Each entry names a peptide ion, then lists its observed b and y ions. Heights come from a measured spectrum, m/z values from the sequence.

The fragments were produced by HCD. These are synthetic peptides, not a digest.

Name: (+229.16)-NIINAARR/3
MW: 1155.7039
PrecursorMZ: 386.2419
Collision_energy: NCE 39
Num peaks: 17
175.119 80 y1
201.632 1 y3(2+)
237.151 6 y4(2+)
294.172 5 y5(2+)
331.220 3 y2
344.213 100 b1
350.714 4 y6(2+)
402.257 5 y3
407.256 6 y7(2+)
457.297 76 b2
473.294 4 y4
491.803 3 b7(2+)
570.381 8 b3
587.337 8 y5
684.424 8 b4
700.421 3 y6
755.461 2 b5

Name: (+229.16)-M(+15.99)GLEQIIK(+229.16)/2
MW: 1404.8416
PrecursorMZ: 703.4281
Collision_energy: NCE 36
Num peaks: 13
376.276 100 y1
377.206 20 b1
434.227 8 b2
489.360 70 y2
547.311 12 b3
602.444 36 y3
676.354 14 b4
730.502 46 y4
804.412 20 b5
859.545 34 y5
917.496 20 b6
972.629 13 y6
1029.651 53 y7

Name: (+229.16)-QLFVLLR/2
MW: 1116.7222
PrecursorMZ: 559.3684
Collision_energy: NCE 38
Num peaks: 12
175.119 100 y1
288.203 6 y2
358.229 34 b1
401.287 5 y3
471.313 27 b2
500.355 5 y4
618.381 46 b3
647.424 11 y5
717.450 57 b4
760.508 19 y6
830.534 37 b5
943.618 9 b6

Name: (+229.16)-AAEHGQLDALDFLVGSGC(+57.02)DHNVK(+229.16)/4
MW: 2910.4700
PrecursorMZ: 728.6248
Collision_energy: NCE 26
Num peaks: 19
376.276 33 y1
412.217 83 b6(2+)
468.759 50 b7(2+)
526.272 67 b8(2+)
561.791 100 b9(2+)
573.282 17 y8(2+)
601.793 83 y9(2+)
618.333 50 b10(2+)
651.327 83 y10(2+)
675.846 83 b11(2+)
707.869 33 y11(2+)
749.380 50 b12(2+)
781.403 50 y12(2+)
805.922 50 b13(2+)
838.917 83 y13(2+)
855.457 17 b14(2+)
895.459 50 y14(2+)
930.977 17 y15(2+)
988.491 50 y16(2+)

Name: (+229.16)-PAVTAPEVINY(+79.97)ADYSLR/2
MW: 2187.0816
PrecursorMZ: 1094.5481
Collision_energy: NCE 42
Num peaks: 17
175.119 53 y1
288.203 9 y2
327.223 4 b1
375.235 13 y3
398.260 100 b2
497.328 60 b3
538.298 94 y4
598.376 50 b4
653.325 6 y5
669.413 40 b5
895.509 21 b7
994.577 10 b8
1081.435 4 y8
1107.661 4 b9
1293.588 4 y10
1519.683 10 y12
1691.768 3 y14

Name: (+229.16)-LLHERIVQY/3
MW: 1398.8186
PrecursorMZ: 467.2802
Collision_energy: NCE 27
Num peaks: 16
182.081 23 y1
297.202 7 b3(2+)
310.140 2 y2
343.254 8 b1
361.724 3 b4(2+)
439.774 34 b5(2+)
456.338 26 b2
472.751 1 y7(2+)
496.316 33 b6(2+)
545.850 99 b7(2+)
593.397 2 b3
609.880 100 b8(2+)
678.393 2 y5
722.440 2 b4
807.436 8 y6
1090.693 2 b7

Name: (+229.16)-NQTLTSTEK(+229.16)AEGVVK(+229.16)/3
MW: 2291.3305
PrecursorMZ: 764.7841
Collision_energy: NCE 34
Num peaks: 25
316.221 10 y4(2+)
344.213 57 b1
376.276 100 y1
472.272 45 b2
475.344 55 y2
573.319 45 b3
574.413 14 y3
594.889 63 y7(2+)
631.434 89 y4
659.411 21 y8(2+)
686.403 40 b4
709.935 20 y9(2+)
731.419 69 b9(2+)
753.451 56 y10(2+)
760.477 50 y5
766.938 51 b10(2+)
787.451 26 b5
803.974 40 y11(2+)
859.970 37 b12(2+)
874.483 12 b6
909.504 43 b13(2+)
911.040 40 y13(2+)
959.038 27 b14(2+)
975.070 25 y14(2+)
1104.573 21 b8

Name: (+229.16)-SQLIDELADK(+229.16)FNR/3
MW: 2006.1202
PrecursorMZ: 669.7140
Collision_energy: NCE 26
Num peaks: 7
397.248 100 y4(2+)
546.822 25 y7(2+)
611.343 88 y8(2+)
786.456 62 b5
915.498 25 b6
917.012 25 b12(2+)
1214.647 25 b9

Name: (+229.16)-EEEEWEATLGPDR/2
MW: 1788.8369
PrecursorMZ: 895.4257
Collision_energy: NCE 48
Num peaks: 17
175.119 100 y1
290.146 2 y2
359.213 57 b1
387.199 7 y3
444.220 19 y4
488.255 46 b2
557.304 9 y5
617.298 46 b3
658.352 4 y6
729.389 9 y7
746.341 69 b4
858.432 2 y8
932.420 19 b5
1044.511 4 y9
1061.463 16 b6
1132.500 4 b7
1173.553 1 y10

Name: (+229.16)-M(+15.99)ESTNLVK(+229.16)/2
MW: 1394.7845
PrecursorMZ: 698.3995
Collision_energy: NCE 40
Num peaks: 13
376.276 100 y1
377.206 8 b1
475.344 33 y2
506.248 3 b2
588.428 14 y3
593.280 2 b3
694.328 1 b4
702.471 15 y4
803.519 11 y5
808.371 3 b5
890.551 11 y6
921.455 3 b6
1019.593 9 y7

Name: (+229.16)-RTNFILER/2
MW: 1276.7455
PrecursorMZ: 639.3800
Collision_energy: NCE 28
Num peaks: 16
175.119 100 y1
304.162 4 y2
374.719 12 b4(2+)
386.271 14 b1
431.261 16 b5(2+)
487.319 4 b2
487.803 12 b6(2+)
530.330 3 y4
552.324 19 b7(2+)
601.362 6 b3
748.430 8 b4
791.441 5 y6
861.514 12 b5
892.489 25 y7
974.598 9 b6
1103.641 49 b7

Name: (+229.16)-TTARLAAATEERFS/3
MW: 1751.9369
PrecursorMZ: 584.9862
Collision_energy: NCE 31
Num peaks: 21
106.050 3 y1
253.118 13 y2
330.206 30 b4(2+)
331.218 7 b1
386.748 3 b5(2+)
409.219 20 y3
422.266 7 b6(2+)
432.266 7 b2
457.785 3 b7(2+)
493.303 13 b8(2+)
503.303 13 b3
538.262 53 y4
543.827 17 b9(2+)
608.348 100 b10(2+)
667.305 10 y5
672.870 30 b11(2+)
768.352 17 y6
839.389 20 y7
910.427 13 y8
981.464 7 y9
1094.548 7 y10

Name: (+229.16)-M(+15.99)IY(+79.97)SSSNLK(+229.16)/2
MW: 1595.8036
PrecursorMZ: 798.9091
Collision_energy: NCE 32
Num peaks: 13
376.276 100 y1
377.206 62 b1
489.360 37 y2
490.290 20 b2
603.403 23 y3
690.435 23 y4
733.319 10 b3
777.467 26 y5
820.351 3 b4
864.499 32 y6
907.383 3 b5
1107.528 29 y7
1220.613 39 y8

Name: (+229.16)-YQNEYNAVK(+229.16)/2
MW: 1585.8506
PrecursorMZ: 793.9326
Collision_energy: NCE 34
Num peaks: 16
376.276 100 y1
393.234 57 b1
475.344 32 y2
521.292 34 b2
546.381 28 y3
635.335 24 b3
660.424 32 y4
764.378 53 b4
823.488 38 y5
927.441 23 b5
952.530 10 y6
1041.484 28 b6
1066.573 21 y7
1112.521 32 b7
1194.632 16 y8
1211.589 25 b8